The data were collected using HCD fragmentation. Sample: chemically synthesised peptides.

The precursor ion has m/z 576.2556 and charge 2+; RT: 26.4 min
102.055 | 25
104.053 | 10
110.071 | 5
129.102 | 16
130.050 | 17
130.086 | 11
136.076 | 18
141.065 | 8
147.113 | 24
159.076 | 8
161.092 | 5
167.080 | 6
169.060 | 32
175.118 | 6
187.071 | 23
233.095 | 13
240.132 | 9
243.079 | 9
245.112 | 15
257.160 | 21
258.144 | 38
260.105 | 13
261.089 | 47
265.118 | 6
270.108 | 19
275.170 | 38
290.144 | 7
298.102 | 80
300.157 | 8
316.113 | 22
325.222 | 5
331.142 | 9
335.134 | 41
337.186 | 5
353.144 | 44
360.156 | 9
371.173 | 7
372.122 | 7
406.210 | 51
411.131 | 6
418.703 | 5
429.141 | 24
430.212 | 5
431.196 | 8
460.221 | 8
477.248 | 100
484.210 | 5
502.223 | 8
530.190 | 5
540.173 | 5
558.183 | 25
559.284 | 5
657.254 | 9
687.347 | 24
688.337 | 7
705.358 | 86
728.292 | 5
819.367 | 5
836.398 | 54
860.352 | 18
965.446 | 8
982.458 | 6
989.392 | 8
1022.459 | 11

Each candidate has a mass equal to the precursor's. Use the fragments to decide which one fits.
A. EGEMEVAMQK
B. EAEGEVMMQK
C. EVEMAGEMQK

The answer is EGEMEVAMQK, option A. The b and y ions that match come to 11 for A, 4 for B and 4 for C.

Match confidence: 0.99
Matched peaks: {"y4": 477.248, "y6": 705.358, "b3-H2O": 298.102, "y7": 836.398, "y3": 406.210, "int. EM": 261.089, "y2": 275.170, "y2-NH3": 258.144, "b2-H2O": 169.060, "b5-H2O": 558.183, "a1": 102.055, "b4-H2O": 429.141, "y1": 147.113, "y6-H2O": 687.347, "b2": 187.071, "b3": 316.113, "y2-H2O": 257.160, "y1-H2O": 129.102, "int. MQ": 260.105, "int. EM-CO": 233.095, "y9": 1022.459, "y1-NH3": 130.086, "immonium M": 104.053, "int. AMQ": 331.142, "int. EM-H2O": 243.079, "int. MEV": 360.156, "b6-H2O": 657.254, "y8": 965.446, "int. MEVA": 431.196, "int. EVA": 300.157, "y4-NH3": 460.221, "a2": 159.076, "y6-NH3": 688.337, "y5-NH3": 559.284, "b7-H2O": 728.292, "int. VAMQ": 430.212, "y7-NH3": 819.367, "y7++": 418.703}